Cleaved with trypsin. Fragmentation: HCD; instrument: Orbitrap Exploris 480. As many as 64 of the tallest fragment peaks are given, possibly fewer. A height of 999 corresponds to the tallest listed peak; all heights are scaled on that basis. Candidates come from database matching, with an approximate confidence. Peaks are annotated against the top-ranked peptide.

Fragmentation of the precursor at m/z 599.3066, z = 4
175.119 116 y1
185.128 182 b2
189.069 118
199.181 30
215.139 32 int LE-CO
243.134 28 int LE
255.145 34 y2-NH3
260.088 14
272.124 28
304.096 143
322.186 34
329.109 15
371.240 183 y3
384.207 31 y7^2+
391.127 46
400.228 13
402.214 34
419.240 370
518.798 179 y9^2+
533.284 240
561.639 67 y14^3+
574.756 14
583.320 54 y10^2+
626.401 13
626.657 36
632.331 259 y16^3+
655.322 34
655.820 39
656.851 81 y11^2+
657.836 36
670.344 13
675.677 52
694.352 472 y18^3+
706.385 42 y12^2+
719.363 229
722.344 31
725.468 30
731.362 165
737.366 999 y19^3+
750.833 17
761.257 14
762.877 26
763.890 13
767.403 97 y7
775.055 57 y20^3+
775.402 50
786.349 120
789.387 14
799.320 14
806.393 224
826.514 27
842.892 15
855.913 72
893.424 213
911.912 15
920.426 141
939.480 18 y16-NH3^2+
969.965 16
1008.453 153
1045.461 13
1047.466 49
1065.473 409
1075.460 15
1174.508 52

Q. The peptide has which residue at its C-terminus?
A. The residue is arginine (R).

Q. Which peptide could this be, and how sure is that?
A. ALEGEPDRDVFELRPPSDVPR [almost certain]
Further peaks fit a co-eluting peptide: MGDSSWNPFR, charge 2, m/z 598.76; its peaks: b2 189.069, b3 304.096, y2 322.186, b4 391.127, y3 419.240, y4 533.284, y5 719.363, y6 806.393, y7 893.424, y8 1008.453, y9 1065.473